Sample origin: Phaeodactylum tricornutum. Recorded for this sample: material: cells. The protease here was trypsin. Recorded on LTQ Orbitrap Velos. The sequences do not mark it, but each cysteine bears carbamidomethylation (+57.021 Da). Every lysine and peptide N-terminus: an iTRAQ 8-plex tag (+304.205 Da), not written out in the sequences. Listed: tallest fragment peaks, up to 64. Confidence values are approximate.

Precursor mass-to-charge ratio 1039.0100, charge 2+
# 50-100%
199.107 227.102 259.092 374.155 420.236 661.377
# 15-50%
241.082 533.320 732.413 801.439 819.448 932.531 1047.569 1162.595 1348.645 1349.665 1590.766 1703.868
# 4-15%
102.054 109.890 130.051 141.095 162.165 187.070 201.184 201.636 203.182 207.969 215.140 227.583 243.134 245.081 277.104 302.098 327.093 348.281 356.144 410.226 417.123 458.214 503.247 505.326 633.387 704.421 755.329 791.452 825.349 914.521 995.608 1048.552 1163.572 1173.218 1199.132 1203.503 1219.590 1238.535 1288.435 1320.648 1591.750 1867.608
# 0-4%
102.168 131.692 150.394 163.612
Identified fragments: y2 (277.104), y3 (374.155), b1 (420.236), b2 (533.320), b3 (661.377), b4 (732.413), b5 (819.448), b6 (932.531), b7 (1047.569), b8 (1162.595), b9 (1219.590), b10 (1348.645), b12 (1590.766), b13 (1703.868), y1-H2O (130.051), y2-H2O (259.092), y3-H2O (356.144), b5-H2O (801.439), b6-H2O (914.521), a2 (505.326), a3 (633.387), a4 (704.421), a5 (791.452), a10 (1320.648), internal GE (187.070), internal PE-CO (199.107), internal EI-CO (215.140), internal PE (227.102), internal EI (243.134), internal DGE (302.098), internal DDGE (417.123), immonium E (102.054)
Potential peptides:
1. DIQASIDDGEIEIPEE - very high, 99%
Theoretical neutral mass: 2076.0053 Da
Share of listed intensity explained: 82%
Bond coverage: 13 of 15
Protein: 60S ribosomal protein L12 (PTTT1_LOCUS18237, A0A8J9TB18)
Position in protein: 149-164
Taxon: Phaeodactylum tricornutum
Neutral mass: 2076.005 Da
Residues whose order the peaks leave open: I11-E12